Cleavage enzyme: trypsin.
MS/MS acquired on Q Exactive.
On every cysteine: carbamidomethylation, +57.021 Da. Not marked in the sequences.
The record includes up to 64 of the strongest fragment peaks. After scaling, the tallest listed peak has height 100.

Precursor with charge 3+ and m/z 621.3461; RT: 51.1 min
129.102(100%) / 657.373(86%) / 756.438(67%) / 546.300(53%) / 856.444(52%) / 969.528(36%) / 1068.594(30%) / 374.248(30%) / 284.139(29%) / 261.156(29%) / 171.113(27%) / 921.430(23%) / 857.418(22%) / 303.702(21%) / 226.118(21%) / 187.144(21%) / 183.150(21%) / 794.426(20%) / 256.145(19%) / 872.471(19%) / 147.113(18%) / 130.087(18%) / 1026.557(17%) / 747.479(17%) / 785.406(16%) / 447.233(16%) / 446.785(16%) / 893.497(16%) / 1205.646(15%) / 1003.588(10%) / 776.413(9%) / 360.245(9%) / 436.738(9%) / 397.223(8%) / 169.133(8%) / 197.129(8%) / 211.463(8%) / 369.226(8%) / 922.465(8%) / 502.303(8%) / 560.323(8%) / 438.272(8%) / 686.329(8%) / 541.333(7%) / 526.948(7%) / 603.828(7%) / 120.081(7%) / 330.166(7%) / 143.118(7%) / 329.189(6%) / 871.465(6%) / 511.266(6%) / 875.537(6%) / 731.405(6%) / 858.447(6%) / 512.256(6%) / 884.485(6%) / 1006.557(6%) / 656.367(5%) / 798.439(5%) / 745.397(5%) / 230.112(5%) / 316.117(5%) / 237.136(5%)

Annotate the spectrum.
mz,ion
147.113,y1 +K
261.156,y2 +N
560.323,y4 +WI
657.373,y5 +P
329.189,y5^2+
794.426,y6 +H
893.497,y7 +V
603.828,y10^2+ +EAI
526.948,y13^3+ +KED
171.113,b2 +LG
541.333,b5 +LKE
656.367,b6 +D
785.406,b7 +E
856.444,b8 +A
969.528,b9 +I
1068.594,b10 +V
1205.646,b11 +H
858.447,b15^2+
129.102,y1-18
130.087,y1-17
143.118,a2
397.223,internal PWI
511.266,internal PWIN

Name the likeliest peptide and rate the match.
LGLKEDEAIVHPWINK
Chance of being right: 0.99